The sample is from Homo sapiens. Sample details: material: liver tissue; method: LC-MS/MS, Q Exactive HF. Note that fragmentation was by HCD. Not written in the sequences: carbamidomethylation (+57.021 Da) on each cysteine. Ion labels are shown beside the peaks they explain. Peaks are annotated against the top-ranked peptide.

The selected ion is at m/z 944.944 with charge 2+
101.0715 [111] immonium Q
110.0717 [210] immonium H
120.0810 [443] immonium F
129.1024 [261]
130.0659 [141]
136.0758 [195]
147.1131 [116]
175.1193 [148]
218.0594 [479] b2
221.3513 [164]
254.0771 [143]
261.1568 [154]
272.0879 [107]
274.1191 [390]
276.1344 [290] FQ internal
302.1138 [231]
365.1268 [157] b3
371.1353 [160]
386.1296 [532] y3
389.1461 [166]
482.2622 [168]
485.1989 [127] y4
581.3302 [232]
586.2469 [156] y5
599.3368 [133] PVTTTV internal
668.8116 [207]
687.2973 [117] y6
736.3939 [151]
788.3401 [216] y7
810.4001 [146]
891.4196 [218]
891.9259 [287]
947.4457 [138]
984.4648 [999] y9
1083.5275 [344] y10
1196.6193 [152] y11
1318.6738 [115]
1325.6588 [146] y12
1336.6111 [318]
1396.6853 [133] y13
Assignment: GCFQAEIVPVTTTVHDD
Match probability: 99%
Molecular formula: C81H125N21O29S
Bonds covered: 12 of 16
Measured neutral mass: 1887.873 Da